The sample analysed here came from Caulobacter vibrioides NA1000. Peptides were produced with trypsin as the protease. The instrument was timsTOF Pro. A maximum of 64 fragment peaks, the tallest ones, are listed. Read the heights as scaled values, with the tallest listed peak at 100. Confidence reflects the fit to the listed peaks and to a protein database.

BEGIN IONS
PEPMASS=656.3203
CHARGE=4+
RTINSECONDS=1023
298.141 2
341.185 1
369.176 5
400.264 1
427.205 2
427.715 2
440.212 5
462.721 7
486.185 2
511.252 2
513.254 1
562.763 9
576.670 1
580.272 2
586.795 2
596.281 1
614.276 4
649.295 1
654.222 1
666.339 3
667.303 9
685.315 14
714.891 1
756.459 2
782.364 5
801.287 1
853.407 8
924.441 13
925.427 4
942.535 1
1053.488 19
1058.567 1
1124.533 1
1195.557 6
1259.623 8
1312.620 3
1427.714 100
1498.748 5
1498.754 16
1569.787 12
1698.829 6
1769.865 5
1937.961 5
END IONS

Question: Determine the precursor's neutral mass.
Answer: Taking the proton mass 1.00728 off the m/z and then multiplying by 4 gives 2621.252 Da.

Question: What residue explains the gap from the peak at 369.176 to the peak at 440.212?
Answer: Gap of 71.036 observed, consistent with residue mass 71.037 for alanine (A).

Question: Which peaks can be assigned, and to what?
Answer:
mz,ion
400.264,y_3
942.535,y_8
586.795,y_10++
1259.623,y_11
1427.714,y_13
1498.748,y_14
1569.787,y_15
1698.829,y_16
1769.865,y_17
1937.961,y_19
298.141,b_3
369.176,b_4
440.212,b_5
614.276,b_7
685.315,b_8
782.364,b_9
853.407,b_10
924.441,b_11
1053.488,b_12
1124.533,b_13
1195.557,b_14
667.303,b_8-H2O
486.185,int PASDD
511.252,int PAAEAA

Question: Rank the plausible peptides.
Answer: APEAASSAPAAEAAPASDDGEEVKKPR, high; else PAEAASSAPAAEAAPASDDGEEVKKPR, very low